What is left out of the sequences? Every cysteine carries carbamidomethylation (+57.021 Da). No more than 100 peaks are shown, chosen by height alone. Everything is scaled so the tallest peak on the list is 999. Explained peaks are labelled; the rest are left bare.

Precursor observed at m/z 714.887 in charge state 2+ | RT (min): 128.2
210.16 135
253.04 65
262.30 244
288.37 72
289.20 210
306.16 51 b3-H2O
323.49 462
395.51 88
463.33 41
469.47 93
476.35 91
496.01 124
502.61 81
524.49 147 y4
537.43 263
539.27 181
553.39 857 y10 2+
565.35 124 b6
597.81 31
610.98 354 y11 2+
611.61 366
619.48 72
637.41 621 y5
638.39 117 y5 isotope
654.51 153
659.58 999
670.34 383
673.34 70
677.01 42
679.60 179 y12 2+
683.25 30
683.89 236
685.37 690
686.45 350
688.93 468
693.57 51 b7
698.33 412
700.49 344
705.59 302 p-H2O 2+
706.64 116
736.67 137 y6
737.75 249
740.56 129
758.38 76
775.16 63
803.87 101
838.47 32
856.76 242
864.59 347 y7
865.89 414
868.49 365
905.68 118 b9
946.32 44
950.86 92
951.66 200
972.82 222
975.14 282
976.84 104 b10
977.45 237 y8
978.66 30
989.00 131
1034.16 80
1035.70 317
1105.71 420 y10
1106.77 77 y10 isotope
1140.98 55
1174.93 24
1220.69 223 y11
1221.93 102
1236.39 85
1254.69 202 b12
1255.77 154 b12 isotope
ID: AHDAGIKVIAYDR
Confidence: 0.99
Could also be: none
Mods: none
Calculated monoisotopic mass: 1427.7521 Da
Explained intensity: 32%
Bond coverage: 10 of 12
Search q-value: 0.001
Neutral mass: 1427.759 Da
Residues whose order the peaks leave open: A4-G5, Y11-D12

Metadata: Recorded for this sample: material: root nodule bacteroids. Cleaved with trypsin. MS/MS on LTQ Orbitrap, fragmentation by CID. The fragment scans are low resolution (about ±0.5 m/z).